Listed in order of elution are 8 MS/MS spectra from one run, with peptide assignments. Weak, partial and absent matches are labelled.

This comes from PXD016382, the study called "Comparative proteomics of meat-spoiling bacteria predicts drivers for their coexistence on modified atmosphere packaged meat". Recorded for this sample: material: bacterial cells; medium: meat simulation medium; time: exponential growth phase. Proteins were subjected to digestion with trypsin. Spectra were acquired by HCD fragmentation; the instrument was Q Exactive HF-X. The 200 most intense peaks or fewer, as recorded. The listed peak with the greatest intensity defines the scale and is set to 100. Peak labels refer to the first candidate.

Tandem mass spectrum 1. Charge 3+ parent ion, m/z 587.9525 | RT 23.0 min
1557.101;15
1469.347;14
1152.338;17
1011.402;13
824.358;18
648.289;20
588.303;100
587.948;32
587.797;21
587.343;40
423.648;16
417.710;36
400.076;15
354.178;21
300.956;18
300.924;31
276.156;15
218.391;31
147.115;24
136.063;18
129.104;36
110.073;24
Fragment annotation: no assignments
Putative peptide: no reliable match

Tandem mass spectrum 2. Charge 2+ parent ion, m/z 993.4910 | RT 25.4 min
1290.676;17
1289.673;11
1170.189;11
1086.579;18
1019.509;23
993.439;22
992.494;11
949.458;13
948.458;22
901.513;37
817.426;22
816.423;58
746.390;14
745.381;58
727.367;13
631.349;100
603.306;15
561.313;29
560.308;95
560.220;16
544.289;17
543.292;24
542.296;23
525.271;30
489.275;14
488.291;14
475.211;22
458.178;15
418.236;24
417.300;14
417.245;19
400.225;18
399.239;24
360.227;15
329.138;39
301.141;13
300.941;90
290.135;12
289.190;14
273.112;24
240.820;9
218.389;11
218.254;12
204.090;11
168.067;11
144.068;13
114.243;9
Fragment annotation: no assignments
Putative peptide: no peptide assigned

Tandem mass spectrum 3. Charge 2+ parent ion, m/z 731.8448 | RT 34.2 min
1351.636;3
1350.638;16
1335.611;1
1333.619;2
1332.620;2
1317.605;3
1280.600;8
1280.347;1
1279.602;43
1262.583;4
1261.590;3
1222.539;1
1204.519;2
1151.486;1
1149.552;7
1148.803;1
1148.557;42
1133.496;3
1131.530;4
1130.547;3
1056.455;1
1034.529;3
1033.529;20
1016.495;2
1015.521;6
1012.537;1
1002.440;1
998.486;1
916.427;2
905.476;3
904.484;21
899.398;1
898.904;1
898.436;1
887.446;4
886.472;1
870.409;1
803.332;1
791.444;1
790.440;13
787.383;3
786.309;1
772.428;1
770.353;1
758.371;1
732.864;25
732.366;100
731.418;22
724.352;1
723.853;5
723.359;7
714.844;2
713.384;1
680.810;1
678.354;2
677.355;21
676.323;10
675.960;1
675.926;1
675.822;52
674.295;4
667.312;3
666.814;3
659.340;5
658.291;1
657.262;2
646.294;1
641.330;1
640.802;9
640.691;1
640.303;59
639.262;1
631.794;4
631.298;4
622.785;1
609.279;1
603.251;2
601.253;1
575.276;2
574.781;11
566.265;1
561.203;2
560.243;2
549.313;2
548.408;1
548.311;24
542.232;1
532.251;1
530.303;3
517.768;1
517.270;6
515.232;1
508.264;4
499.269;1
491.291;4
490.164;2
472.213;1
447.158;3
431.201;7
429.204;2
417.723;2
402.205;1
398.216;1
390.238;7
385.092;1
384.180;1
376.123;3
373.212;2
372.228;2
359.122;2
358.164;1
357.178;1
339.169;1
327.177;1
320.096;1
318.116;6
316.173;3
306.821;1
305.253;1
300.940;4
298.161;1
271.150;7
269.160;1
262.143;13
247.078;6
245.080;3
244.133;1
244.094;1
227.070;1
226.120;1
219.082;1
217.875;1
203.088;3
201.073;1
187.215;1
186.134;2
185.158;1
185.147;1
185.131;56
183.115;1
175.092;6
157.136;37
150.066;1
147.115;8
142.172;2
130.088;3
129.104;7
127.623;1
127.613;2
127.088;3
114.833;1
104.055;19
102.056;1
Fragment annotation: no assignments
Putative peptide: no peptide assigned

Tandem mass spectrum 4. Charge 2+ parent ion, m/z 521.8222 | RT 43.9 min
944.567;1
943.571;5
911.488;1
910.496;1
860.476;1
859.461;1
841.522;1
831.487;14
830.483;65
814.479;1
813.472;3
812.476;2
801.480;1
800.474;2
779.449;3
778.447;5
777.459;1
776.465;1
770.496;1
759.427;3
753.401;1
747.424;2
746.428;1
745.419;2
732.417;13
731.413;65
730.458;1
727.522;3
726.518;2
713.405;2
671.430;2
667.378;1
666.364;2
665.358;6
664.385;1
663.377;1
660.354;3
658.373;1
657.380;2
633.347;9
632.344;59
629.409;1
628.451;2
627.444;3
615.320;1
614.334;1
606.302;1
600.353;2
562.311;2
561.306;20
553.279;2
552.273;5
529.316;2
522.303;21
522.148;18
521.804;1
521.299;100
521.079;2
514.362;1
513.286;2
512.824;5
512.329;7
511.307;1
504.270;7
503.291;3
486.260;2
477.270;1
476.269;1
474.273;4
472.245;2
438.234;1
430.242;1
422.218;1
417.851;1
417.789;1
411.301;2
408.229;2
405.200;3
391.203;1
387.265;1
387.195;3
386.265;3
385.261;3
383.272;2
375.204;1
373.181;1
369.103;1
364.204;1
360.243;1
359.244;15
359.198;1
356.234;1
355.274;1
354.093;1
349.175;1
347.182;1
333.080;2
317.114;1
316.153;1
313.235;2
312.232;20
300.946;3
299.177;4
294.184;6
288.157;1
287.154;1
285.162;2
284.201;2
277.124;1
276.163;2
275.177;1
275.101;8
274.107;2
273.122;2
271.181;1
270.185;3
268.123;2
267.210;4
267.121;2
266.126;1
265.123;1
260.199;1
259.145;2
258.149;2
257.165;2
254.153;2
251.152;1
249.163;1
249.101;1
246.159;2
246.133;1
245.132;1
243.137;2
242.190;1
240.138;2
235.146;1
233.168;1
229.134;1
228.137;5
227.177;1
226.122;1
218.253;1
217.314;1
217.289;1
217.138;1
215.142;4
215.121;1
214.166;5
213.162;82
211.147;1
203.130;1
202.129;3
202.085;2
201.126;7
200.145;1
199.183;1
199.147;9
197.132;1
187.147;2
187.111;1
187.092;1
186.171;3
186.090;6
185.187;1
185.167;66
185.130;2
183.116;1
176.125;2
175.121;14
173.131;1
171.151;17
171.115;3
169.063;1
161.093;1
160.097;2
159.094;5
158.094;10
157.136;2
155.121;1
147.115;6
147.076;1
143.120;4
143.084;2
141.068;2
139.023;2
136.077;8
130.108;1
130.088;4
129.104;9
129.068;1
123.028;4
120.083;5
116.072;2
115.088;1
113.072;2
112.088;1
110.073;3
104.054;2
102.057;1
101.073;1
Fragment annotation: 175.121 (y1 +R) | 246.159 (y2 +A) | 359.244 (y3 +I) | 474.273 (y4 +D) | 561.306 (y5 +S) | 632.344 (y6 +A) | 731.413 (y7 +V) | 830.483 (y8 +V) | 943.571 (y9 +L) | 213.162 (b2 +VL) | 312.232 (b3 +V) | 411.301 (b4 +V) | 158.094 (y1-NH3) | 229.134 (y2-NH3) | 614.334 (y6-H2O) | 615.320 (y6-NH3) | 713.405 (y7-H2O) | 812.476 (y8-H2O) | 185.167 (a2) | 143.120 (VA-CO internal) | 157.136 (IA-CO internal) | 171.115 (VA internal) | 171.151 (VV-CO internal) | 185.130 (IA internal) | 199.147 (VV internal) | 240.138 (VAS-H2O internal) | 258.149 (VAS internal) | 270.185 (VVA internal) | 274.107 (ASD internal) | 316.153 (SDI internal) | 383.272 (LVVA internal) | 387.195 (ASDI internal) | 112.088 (R-NH3 immonium) | 176.125 (y1+i) | 186.171 (a2+i) | 214.166 (b2+i) | 313.235 (b3+i) | 562.311 (y5+i) | 633.347 (y6+i) | 732.417 (y7+i) | 831.487 (y8+i) | 944.567 (y9+i)
Putative peptide: VLVVASDIAR, confident

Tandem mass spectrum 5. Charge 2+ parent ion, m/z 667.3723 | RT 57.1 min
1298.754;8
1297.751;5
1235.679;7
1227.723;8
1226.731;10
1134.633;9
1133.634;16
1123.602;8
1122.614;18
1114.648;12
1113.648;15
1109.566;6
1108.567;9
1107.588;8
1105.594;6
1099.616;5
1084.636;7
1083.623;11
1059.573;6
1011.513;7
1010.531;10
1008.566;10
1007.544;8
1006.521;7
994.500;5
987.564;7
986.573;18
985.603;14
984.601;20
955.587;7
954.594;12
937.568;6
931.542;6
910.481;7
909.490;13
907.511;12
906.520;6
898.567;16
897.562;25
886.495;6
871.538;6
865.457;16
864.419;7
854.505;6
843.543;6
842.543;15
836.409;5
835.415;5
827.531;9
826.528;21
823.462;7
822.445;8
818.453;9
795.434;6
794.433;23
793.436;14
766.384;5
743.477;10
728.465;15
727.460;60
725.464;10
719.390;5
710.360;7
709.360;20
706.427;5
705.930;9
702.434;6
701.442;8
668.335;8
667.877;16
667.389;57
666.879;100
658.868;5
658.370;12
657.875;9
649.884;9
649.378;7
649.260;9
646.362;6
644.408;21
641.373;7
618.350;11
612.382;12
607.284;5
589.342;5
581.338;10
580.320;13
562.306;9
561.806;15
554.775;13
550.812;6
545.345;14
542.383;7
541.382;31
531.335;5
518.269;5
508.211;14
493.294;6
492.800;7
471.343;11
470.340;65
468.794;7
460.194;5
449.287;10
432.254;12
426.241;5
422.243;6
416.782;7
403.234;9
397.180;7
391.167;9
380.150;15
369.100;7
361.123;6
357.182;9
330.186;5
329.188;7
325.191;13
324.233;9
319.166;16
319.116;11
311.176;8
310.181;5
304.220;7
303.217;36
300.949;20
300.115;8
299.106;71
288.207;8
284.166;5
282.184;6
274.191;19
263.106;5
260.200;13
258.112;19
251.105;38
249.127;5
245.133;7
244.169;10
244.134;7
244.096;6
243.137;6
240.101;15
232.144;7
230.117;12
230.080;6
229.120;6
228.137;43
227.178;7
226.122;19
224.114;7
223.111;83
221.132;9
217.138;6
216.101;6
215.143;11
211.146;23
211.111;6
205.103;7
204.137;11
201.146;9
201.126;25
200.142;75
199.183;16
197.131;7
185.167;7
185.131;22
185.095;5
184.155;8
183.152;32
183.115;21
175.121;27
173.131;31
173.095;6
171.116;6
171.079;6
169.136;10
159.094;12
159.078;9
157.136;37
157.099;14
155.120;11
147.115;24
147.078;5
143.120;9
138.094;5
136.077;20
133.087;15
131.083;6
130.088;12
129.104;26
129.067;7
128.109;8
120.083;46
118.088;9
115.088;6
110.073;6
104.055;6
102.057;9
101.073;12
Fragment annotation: 147.115 (y1 +K) | 260.200 (y2 +L) | 470.340 (y4 +PL) | 541.382 (y5 +A) | 727.460 (y6 +W) | 826.528 (y7 +V) | 954.594 (y8 +Q) | 251.105 (b2 +SY) | 380.150 (b3 +E) | 508.211 (b4 +Q) | 607.284 (b5 +V) | 129.104 (y1-H2O) | 130.088 (y1-NH3) | 937.568 (y8-NH3) | 223.111 (a2) | 658.370 (p-H2O²⁺) | 282.184 (APL internal) | 324.233 (PLL internal) | 357.182 (EQV internal) | 101.073 (Q immonium) | 102.057 (E immonium) | 136.077 (Y immonium) | 159.094 (W immonium) | 224.114 (a2+i) | 471.343 (y4+i) | 542.383 (y5+i) | 658.868 (p-H2O²⁺+i) | 728.465 (y6+i) | 827.531 (y7+i)
Putative peptide: SYEQVWAPLLK, probable

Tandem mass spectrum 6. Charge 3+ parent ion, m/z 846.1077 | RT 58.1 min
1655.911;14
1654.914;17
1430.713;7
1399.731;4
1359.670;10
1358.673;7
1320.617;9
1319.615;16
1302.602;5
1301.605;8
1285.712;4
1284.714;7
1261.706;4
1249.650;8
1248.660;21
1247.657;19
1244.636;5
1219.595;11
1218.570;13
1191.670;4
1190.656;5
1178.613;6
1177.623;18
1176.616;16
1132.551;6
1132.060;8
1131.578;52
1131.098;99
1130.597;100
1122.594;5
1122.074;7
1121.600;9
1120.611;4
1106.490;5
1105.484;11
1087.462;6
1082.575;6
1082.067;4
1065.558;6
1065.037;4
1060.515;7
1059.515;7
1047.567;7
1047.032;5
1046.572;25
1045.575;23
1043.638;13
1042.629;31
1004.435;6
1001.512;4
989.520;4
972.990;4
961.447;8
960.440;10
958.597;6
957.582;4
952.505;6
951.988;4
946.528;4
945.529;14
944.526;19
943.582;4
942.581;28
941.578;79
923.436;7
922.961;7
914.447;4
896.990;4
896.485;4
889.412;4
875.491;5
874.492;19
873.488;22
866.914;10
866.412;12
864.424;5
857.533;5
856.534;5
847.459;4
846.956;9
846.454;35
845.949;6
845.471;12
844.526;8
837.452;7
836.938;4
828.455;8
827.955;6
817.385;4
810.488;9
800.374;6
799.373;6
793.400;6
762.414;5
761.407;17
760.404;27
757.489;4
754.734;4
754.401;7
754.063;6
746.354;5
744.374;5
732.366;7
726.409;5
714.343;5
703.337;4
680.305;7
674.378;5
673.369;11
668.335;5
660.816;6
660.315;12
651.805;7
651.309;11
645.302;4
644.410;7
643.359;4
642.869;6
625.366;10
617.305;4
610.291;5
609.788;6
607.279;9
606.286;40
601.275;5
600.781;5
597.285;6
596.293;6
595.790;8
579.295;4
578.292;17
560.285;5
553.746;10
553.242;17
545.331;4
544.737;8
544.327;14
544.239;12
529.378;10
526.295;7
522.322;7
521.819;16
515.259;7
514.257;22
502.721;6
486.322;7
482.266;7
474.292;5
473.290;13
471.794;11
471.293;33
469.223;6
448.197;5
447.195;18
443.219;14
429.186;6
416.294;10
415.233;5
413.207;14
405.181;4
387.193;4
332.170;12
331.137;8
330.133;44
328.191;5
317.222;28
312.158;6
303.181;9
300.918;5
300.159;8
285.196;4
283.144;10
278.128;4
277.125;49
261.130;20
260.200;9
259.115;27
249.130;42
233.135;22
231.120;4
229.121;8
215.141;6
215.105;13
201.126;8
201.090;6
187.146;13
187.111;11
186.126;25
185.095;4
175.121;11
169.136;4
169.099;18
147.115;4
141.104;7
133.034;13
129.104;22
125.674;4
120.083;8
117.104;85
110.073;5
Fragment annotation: no assignments
Putative peptide: no confident match

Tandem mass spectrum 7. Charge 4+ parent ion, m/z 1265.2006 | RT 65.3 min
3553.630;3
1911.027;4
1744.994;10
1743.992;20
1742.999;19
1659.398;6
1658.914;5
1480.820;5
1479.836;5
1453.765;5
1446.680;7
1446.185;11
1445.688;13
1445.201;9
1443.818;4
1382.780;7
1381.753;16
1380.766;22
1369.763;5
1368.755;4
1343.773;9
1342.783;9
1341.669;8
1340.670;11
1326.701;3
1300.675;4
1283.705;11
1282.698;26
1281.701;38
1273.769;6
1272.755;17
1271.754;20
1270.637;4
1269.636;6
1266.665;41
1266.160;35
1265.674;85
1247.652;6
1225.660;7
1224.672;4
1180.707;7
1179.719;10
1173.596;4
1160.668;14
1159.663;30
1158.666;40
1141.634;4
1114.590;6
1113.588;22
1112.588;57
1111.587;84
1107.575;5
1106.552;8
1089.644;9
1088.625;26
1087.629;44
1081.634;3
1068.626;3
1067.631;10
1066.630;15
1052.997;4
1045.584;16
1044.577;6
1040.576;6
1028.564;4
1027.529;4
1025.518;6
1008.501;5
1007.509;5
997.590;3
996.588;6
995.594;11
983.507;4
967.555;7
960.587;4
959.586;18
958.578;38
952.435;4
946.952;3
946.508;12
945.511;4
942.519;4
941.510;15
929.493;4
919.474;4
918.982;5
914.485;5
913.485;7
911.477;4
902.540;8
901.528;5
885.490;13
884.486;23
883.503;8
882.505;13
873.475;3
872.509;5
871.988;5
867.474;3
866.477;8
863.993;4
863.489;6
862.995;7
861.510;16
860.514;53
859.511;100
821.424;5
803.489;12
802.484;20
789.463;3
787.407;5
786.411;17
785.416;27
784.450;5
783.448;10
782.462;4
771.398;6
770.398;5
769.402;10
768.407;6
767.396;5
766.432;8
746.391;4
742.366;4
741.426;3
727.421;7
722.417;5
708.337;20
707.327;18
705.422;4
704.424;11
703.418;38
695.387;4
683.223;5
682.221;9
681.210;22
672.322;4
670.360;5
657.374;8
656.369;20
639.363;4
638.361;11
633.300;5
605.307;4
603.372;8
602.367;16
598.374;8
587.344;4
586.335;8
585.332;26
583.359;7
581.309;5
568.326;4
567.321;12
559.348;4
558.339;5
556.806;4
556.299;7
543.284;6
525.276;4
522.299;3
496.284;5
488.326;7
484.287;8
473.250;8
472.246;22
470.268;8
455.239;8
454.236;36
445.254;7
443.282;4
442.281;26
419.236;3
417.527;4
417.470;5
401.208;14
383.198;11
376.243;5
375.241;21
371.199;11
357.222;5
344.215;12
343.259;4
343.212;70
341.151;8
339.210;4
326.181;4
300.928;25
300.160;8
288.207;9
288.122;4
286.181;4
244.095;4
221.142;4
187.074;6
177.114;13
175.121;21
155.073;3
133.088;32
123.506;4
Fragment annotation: no assignments
Putative peptide: not identified

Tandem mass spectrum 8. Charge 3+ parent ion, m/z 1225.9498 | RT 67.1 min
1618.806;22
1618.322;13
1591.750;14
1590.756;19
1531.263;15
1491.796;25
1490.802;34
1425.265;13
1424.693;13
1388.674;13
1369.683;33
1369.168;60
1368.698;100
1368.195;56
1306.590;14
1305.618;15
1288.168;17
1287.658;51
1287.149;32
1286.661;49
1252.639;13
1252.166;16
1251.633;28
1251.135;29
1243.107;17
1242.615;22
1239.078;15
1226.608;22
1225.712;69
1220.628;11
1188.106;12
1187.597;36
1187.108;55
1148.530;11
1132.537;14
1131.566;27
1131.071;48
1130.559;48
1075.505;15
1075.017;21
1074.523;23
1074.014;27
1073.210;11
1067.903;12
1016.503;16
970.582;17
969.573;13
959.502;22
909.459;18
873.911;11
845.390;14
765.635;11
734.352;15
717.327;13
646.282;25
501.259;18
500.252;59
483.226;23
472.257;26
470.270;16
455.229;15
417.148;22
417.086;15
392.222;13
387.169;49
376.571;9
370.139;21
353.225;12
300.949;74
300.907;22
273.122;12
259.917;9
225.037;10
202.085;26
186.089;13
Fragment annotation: no assignments
Putative peptide: no peptide assigned